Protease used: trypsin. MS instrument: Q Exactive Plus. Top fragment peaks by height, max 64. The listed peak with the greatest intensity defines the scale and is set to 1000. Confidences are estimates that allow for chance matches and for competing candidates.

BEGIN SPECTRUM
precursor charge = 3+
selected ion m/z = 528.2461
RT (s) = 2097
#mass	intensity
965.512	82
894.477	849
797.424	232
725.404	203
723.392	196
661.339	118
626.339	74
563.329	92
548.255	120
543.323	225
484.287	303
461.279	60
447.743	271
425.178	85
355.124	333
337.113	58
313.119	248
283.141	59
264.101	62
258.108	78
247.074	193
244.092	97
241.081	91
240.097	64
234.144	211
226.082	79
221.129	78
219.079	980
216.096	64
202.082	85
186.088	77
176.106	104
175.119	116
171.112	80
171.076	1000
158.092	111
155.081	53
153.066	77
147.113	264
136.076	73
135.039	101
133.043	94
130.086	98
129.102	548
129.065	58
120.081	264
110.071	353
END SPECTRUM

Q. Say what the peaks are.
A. imm H at 110.071; y1-H2O at 129.102; y1-NH3 at 130.086; y1 at 147.113; int PG at 155.081; int NA-CO at 158.092; int NA at 186.088; int EN-CO at 216.096; a2 at 219.079; int EN-H2O at 226.082; y2 at 234.144; int QE-H2O at 240.097; int EN at 244.092; b2 at 247.074; int QE at 258.108; int NAP at 283.141; y8²⁺ at 447.743; y4 at 484.287; int PGQQH at 548.255; int PGQQHL at 661.339; y7 at 797.424; y8 at 894.477; y9 at 965.512

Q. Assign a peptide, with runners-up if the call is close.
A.
1. DMQENAPGQQHLSK [0.99]

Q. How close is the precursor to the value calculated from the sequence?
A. We calculate m/z 528.2475, so the error is -2.6 ppm.